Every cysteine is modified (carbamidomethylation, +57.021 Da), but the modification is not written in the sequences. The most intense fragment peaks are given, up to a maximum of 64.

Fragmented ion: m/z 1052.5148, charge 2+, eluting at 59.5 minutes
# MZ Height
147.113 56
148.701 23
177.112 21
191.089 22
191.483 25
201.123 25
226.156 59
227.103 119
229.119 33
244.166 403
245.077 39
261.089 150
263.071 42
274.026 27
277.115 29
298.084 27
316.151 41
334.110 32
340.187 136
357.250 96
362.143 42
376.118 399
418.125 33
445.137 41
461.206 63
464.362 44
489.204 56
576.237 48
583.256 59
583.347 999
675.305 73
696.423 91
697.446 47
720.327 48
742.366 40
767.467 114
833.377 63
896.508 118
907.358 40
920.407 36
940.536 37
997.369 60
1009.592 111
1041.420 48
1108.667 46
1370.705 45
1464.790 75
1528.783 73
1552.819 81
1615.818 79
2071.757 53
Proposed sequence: MEDLSSADM[+15.9949]VIEAIPELPK, 0.99
Modifications: oxidation on M9
Molecular formula: C90H150N20O33S2
Monoisotopic mass: 2103.0116 Da
Backbone bonds with an ion: 14 of 18
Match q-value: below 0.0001
Taxon: Gibberella zeae
Measured neutral mass: 2103.015 Da
Order not fixed by the main ion series: M1-E2, S6-A7, D8-M9, P15-E16
Assigned peaks: 147.113 -> y1, 201.123 -> internal LS, 226.156 -> y2-H2O, 227.103 -> internal PE, 229.119 -> internal DL, 244.166 -> y2, 245.077 -> internal ED, 261.089 -> b2, 263.071 -> internal DM[+15.9949], 316.151 -> internal DLS, 340.187 -> internal IPE, 357.250 -> y3, 376.118 -> b3, 461.206 -> a4, 489.204 -> b4, 576.237 -> b5, 583.347 -> y5, 696.423 -> y6, 767.467 -> y7, 896.508 -> y8, 1009.592 -> y9, 1108.667 -> y10, 1370.705 -> y12, 1464.790 -> y14-CH4SO, 1528.783 -> y14, 1615.818 -> y15

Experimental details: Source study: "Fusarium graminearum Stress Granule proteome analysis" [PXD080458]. The sample material stems from Fusarium graminearum. Digestion of the proteins employed trypsin. Mass spectrometer used: Q Exactive.